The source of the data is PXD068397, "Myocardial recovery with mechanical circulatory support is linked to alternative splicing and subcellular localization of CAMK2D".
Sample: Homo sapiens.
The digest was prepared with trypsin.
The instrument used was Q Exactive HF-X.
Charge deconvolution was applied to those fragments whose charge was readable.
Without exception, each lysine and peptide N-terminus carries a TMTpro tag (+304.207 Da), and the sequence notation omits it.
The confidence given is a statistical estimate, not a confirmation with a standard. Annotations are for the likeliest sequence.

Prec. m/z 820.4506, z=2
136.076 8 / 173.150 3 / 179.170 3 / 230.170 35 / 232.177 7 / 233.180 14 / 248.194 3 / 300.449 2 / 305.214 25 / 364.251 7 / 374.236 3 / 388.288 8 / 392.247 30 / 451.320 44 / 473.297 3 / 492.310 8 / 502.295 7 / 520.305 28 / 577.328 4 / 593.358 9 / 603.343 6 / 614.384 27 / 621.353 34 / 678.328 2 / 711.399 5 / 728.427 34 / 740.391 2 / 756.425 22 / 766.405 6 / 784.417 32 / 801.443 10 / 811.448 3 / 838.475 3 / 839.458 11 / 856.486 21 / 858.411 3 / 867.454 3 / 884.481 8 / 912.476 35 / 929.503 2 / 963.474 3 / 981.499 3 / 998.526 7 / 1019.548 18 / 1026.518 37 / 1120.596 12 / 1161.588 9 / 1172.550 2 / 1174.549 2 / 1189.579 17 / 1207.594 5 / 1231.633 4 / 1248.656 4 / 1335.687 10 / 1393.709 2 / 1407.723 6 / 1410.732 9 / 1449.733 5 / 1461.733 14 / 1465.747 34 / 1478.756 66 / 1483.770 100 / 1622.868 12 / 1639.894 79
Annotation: 1639.894 = precursor, 451.320 = y1, 1026.518 = b6, 912.476 = b5, 728.427 = y3, 621.353 = b3, 784.417 = b4, 392.247 = b1, 520.305 = b2, 614.384 = y2, 305.214 = cleaved tag, 756.425 = a4, 856.486 = y4, 1019.548 = y5, 1189.579 = b7, 1120.596 = y6, 839.458 = y4-17, 593.358 = a3, 1161.588 = a7, 884.481 = a5, 492.310 = a2, 136.076 = Y immonium, 998.526 = a6, 364.251 = a1, 502.295 = b2-18, 603.343 = b3-18, 766.405 = b4-18, 711.399 = y3-17, 1248.656 = y7, 1231.633 = y7-17, 838.475 = y4-18, 811.448 = precursor-18^2, 1172.550 = b7-17
Interpretation: SQTYQNYK, very strong
Elemental formula: C61[13C]14H116N14[15N]4O22
Monoisotopic mass: 1638.8863 Da
Matched intensity: 61%
Cleavages seen: 7 of 7
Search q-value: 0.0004
Observed mass: 1638.887 Da
Residues whose order the peaks leave open: none